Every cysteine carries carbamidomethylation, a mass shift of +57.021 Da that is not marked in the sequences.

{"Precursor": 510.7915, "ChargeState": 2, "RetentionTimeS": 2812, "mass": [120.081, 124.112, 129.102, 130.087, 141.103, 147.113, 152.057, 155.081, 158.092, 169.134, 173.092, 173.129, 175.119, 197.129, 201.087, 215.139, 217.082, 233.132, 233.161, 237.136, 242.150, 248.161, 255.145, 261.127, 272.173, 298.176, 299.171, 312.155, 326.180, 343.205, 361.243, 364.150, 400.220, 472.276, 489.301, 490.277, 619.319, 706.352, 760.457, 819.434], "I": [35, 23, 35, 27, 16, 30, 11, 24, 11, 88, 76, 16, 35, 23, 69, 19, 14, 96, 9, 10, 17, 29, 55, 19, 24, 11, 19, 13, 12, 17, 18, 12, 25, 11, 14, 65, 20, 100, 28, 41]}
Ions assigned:
129.102  y1-H2O
130.087  y1-NH3
147.113  y1
197.129  b2-CH4SO
233.132  a2
248.161  y2
261.127  b2
298.176  b3-CH4SO
299.171  internal GIQ
361.243  y3
400.220  internal TGIQ
472.276  y4-NH3
489.301  y4
760.457  y7
Best match: M[Oxidation]ITGIQITK
How sure: 99%
Formula: C44H81N11O14S
Monoisotopic mass: 1019.5685 Da
Matched intensity: 32%
Cleavages seen: 5 of 8
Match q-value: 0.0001
Protein match: Autonomous glycyl radical cofactor (grcA, B4F057)
Protein positions: 1-9
Organism: Proteus mirabilis
Measured neutral mass: 1019.568 Da
Residues the ladder does not order: M1-I2, T3-I5

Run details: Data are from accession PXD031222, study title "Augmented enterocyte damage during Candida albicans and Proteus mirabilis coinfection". Species in the dataset: Candida albicans and Proteus mirabilis HI4320. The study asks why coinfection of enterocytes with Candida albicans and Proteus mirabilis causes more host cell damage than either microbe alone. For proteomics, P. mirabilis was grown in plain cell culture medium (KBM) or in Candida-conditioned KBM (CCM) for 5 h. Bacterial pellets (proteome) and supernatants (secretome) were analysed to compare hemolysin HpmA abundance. Experimental condition: strain: HI4320; medium: KBM cell culture medium; treatment: none (unconditioned medium); time: 5 h. The peptides come from proteins digested with trypsin. For these measurements the instrument was Q Exactive HF.